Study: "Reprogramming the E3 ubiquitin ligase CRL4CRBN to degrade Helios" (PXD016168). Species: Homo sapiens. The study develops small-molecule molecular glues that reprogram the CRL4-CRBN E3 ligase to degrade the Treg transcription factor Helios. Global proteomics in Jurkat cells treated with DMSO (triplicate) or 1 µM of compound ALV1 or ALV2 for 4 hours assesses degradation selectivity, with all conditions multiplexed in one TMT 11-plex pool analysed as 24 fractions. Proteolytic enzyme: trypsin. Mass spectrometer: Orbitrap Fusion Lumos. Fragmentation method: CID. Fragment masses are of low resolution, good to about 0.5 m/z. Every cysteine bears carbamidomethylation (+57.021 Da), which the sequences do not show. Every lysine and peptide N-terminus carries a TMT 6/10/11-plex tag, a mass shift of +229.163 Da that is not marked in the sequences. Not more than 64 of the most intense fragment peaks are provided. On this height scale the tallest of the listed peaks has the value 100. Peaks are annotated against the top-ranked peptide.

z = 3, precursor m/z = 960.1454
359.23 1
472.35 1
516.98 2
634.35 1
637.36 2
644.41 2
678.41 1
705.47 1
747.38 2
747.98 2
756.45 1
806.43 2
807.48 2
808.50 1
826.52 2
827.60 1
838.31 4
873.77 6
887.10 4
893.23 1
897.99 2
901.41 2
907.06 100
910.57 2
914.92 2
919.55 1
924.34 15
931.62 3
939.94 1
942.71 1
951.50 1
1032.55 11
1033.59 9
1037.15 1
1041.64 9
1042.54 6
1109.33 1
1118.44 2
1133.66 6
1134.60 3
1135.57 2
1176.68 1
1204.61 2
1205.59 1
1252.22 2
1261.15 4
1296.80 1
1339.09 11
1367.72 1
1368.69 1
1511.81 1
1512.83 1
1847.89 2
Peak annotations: 807.48 [y7+]; 1032.55 [y10+]; 1133.66 [y11+]; 1367.72 [y13+]; 826.52 [b5+]; 1041.64 [b7+]; 1511.81 [b13+]; 838.31 [b14++]; 873.77 [b15++]; 924.34 [b16++]; 1339.09 [b24++]; 827.60 [b5+ M+1]; 1033.59 [y10+ M+1]; 1042.54 [b7+ M+1]; 1134.60 [y11+ M+1]; 1368.69 [y13+ M+1]; 1512.83 [b13+ M+1]
Possible identities:
  AEPWLSQPASGSAYATPGAYGDIRPS, 99%
Formula: C126[13C]4H193N32[15N]O41; Theoretical neutral mass: 2877.4136 Da; Backbone bonds with an ion: 8 of 25; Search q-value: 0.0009; From protein: LEM domain-containing protein 2 (LEMD2, Q8NC56); Protein positions: 85-110; Protein's organism: Homo sapiens; Cleavage: one end was not made by the enzyme; Residues the ladder does not order: A1-L5, S6-Q7, P8-A13, P17-A19, Y20-R24, P25-S26